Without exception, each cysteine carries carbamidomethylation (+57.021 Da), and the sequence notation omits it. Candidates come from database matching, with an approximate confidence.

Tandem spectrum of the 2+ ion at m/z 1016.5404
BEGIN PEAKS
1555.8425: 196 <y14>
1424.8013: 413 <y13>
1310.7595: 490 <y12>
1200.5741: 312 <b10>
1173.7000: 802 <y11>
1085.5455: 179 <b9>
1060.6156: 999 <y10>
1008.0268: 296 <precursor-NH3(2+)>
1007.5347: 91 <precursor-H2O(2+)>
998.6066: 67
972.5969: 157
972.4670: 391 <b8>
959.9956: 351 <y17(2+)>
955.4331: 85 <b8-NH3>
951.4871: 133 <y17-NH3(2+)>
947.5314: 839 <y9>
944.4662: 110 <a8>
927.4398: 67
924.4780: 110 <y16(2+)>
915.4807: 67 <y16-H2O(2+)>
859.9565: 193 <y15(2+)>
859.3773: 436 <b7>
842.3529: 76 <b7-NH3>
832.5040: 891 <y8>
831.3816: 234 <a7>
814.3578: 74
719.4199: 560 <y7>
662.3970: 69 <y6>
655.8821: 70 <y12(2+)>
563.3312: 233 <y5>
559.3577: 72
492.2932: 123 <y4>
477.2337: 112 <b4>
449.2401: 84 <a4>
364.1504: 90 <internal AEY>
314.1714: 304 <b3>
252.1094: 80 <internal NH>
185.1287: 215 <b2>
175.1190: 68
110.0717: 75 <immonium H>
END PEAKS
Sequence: IAEYMNHLIDIGVAGFRL
Reliability: uncertain
Competing matches: IAEYMNHLIDIGVAGFRI (uncertain)
I/L variants: identical fragment masses.

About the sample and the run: Origin (species): Homo sapiens. Peptide fragmentation: HCD.